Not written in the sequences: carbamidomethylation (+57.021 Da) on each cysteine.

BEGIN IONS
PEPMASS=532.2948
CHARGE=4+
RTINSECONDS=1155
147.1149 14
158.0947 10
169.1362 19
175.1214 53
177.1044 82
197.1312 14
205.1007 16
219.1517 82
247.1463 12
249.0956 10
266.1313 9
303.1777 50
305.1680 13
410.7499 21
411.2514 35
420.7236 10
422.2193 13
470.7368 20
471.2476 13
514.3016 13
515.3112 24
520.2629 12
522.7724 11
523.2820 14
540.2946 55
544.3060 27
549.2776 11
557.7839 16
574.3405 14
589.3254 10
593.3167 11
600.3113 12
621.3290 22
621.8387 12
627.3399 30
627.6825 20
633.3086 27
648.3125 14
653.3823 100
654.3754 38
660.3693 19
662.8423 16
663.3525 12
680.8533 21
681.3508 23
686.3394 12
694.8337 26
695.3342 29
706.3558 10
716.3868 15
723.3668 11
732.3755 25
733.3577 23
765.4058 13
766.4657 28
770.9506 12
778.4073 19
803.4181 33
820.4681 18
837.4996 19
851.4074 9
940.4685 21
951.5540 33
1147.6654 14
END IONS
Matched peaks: y(1)-NH3 158.0947 | y(1) 175.1214 | a(2) 219.1517 | b(2) 247.1463 | y(7)-NH3++ 410.7499 | y(3) 411.2514 | y(13)+++ 514.3016 | y(4) 540.2946 | y(10)++ 574.3405 | y(16)+++ 627.3399 | y(5) 653.3823 | y(17)+++ 660.3693 | b(12)++ 680.8533 | b(12)++ isotope 681.3508 | y(6) 766.4657 | y(13)++ 770.9506 | y(7)-NH3 820.4681 | y(7) 837.4996 | y(8) 951.5540 | y(10) 1147.6654
Leading candidate: FVDSHHQKPVNAIIEHVR (confidence 99%)
Mods: none
Precursor mass error: +15.0 ppm
Backbone bonds with an ion: 11 of 17
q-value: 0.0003
From protein: Staphylococcal nuclease domain-containing protein 1 (SND1, Q7KZF4)
Location: 186-203
Cleavage: one end was not made by the enzyme
Order not fixed by the main ion series: D3-H5, H6-K8, P9-V10, H16-V17

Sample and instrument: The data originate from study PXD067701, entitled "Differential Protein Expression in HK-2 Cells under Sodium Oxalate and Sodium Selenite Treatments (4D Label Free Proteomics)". The sample is from Homo sapiens. Recorded for this sample: strain: HK-2; material: cells; treatment: sodium oxalate. The digestion used trypsin. The peptide ions were fragmented by HCD; the mass spectrometer was Q Exactive.